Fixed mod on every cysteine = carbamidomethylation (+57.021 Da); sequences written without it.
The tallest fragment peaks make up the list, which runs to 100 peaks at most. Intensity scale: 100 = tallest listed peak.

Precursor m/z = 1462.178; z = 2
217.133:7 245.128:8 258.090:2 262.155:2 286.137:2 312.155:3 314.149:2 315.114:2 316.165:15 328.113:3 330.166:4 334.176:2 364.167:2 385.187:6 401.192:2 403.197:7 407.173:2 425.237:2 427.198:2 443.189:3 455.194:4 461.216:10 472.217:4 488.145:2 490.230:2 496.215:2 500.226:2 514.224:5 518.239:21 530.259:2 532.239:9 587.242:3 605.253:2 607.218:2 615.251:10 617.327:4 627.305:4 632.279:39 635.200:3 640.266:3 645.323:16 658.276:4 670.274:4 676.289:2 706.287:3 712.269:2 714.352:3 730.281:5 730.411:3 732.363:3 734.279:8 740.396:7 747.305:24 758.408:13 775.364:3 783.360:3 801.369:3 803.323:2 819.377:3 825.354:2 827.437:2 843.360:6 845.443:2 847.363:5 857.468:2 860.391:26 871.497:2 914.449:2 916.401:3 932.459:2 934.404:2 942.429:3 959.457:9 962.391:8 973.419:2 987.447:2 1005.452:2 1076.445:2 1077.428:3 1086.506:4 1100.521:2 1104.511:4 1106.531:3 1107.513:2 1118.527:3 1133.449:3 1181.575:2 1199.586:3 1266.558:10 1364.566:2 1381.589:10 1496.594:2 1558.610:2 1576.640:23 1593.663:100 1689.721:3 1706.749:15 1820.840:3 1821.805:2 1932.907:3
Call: VADSSPFASELLIPDDCFVLDNGPCGK
Certainty: near certain, 99%
Molecular formula: C127H195N31O44S2
Calculated mass: 2922.3416 Da
Residues the ladder does not order: V1-D3, S4-A8, S9-E10, C25-K27
Peak annotations: 217.13 int(PF-28), 245.13 int(PF), 258.09 int(PC), 286.14 b(3), 312.16 int(SEL-18), 315.11 int(GPC), 316.17 int(PFA), 328.11 int(PDD), 330.17 int(SEL), 364.17 y(3), 403.20 int(SPFA), 407.17 int(CFV), 461.22 y(4), 488.15 int(PDDC), 518.24 y(5), 532.24 int(PFASE), 615.25 y(6)-17, 632.28 y(6), 645.32 int(PFASEL), 730.28 y(7)-17, 734.28 int(PDDCFV), 747.31 y(7), 775.36 b(8), 843.36 y(8)-17, 860.39 y(8), 942.43 y(9)-17, 959.46 y(9), 973.42 b(10)-18, 1086.51 b(11)-18, 1104.51 b(11), 1106.53 y(10), 1199.59 b(12)-18, 1266.56 y(11), 1364.57 y(12)-17, 1381.59 y(12), 1496.59 y(13), 1576.64 y(14)-17, 1593.66 y(14), 1689.72 y(15)-17, 1706.75 y(15), 1932.91 y(17)

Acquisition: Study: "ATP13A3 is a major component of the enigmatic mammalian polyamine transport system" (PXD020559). The sample material stems from Cricetulus griseus. Recorded for this sample: strain: CHO cells; material: cells; extract: membrane fraction. Enzyme: trypsin. Analysis was carried out on Q Exactive HF. Fragment m/z values are singly charged equivalents where a charge could be assigned, and as recorded otherwise.